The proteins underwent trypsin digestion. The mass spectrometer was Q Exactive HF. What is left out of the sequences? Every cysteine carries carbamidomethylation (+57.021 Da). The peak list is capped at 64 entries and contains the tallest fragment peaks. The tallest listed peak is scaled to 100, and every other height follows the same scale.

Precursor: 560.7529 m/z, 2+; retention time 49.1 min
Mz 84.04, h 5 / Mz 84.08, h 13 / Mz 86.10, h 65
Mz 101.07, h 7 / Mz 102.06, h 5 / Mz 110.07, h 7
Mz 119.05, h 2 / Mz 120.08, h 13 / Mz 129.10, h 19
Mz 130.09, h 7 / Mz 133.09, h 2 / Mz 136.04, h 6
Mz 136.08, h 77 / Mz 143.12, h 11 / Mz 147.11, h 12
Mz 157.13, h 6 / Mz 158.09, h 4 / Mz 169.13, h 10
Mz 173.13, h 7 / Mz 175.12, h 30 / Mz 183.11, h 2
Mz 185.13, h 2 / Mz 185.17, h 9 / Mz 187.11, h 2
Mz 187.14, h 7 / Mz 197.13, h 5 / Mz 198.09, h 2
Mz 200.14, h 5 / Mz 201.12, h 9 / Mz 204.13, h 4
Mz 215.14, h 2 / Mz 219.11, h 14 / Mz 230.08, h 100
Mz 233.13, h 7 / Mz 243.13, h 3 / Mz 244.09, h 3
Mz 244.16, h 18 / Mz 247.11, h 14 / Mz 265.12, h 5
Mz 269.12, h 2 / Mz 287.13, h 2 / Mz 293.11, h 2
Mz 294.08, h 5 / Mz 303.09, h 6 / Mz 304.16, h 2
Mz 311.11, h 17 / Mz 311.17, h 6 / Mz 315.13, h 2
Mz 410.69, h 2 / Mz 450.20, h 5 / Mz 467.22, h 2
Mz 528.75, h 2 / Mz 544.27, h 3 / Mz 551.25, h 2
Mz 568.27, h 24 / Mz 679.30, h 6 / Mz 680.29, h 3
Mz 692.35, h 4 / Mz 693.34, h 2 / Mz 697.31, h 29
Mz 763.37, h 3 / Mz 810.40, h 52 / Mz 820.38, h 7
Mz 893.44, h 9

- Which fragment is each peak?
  [(84.04, "immonium E-H2O"), (86.10, "immonium L/I"), (102.06, "immonium E"), (136.08, "immonium Y"), (158.09, "y(1)-NH3"), (175.12, "y(1)"), (215.14, "int IE-CO"), (243.13, "int IE"), (247.11, "b(2)-CH4SO"), (265.12, "int TY"), (287.13, "y(2)-NH3"), (293.11, "int YE"), (304.16, "y(2)"), (311.11, "b(2)"), (450.20, "y(3)-NH3"), (467.22, "y(3)"), (528.75, "precursor-CH4SO++"), (551.25, "y(4)-NH3"), (568.27, "y(4)"), (679.30, "y(5)-H2O"), (680.29, "y(5)-NH3"), (697.31, "y(5)"), (810.40, "y(6)"), (893.44, "y(7)-CH4SO")]

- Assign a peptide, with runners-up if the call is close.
  1. YM(+15.99)IETYER (0.99)

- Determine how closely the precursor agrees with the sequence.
  A theoretical m/z of 560.7526 puts the error at +0.5 ppm.

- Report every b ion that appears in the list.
  b2.

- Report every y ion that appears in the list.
  y1, y2, y3, y4, y5 and y6.